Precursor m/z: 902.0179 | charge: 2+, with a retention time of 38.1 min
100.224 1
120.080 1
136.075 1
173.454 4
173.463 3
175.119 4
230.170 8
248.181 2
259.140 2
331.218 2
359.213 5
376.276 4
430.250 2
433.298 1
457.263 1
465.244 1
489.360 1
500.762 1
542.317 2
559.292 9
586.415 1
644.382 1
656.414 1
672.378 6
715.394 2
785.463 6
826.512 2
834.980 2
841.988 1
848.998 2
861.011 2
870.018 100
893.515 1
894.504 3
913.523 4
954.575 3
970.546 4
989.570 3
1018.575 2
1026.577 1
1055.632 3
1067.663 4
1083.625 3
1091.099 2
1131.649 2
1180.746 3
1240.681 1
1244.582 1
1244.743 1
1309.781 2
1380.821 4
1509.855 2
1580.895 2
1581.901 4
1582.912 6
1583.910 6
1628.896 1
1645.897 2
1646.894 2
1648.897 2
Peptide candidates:
- [TMT6plex]-EAEIIQGIM[Oxidation]ALLTR (99%)
Chemical formula: C76[13C]4H140N19[15N]O24S
Matched intensity: 73%
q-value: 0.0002
Protein: Tektin-1 (TEKT1, Q969V4)
Position in protein: 139-152
Neutral mass: 1802.021 Da
Residues whose order the peaks leave open: M9-T13
Fragment annotation:
100.224 1 ?
120.080 1 ?
136.075 1 ?
173.454 4 ?
173.463 3 ?
175.119 4 y1
230.170 8 whole tag
248.181 2 ?
259.140 2 y2-NH3
331.218 2 a1
359.213 5 b1
376.276 4 ?
430.250 2 b2
433.298 1 ?
457.263 1 ?
465.244 1 ?
489.360 1 ?
500.762 1 ?
542.317 2 ?
559.292 9 b3
586.415 1 ?
644.382 1 a4
656.414 1 y6-CH4SO
672.378 6 b4
715.394 2 ?
785.463 6 b5
826.512 2 y8-CH4SO
834.980 2 ?
841.988 1 ?
848.998 2 ?
861.011 2 ?
870.018 100 precursor-CH4SO++
893.515 1 precursor-NH3++
894.504 3 ?
913.523 4 b6
954.575 3 y9-CH4SO
970.546 4 b7
989.570 3 ?
1018.575 2 y9
1026.577 1 ?
1055.632 3 a8
1067.663 4 y10-CH4SO
1083.625 3 b8
1091.099 2 ?
1131.649 2 y10
1180.746 3 y11-CH4SO
1240.681 1 ?
1244.582 1 ?
1244.743 1 y11
1309.781 2 y12-CH4SO
1380.821 4 y13-CH4SO
1509.855 2 b12-H2O
1580.895 2 ?
1581.901 4 ?
1582.912 6 ?
1583.910 6 ?
1628.896 1 b13
1645.897 2 ?
1646.894 2 ?
1648.897 2 ?

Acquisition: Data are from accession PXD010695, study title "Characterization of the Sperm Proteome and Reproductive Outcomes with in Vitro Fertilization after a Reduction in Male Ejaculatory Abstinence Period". The analysed material came from Homo sapiens. The sample: material: sperm from semen; clinical group: normal. The digest was prepared with trypsin. Spectra were acquired by HCD fragmentation; the instrument was Orbitrap Fusion.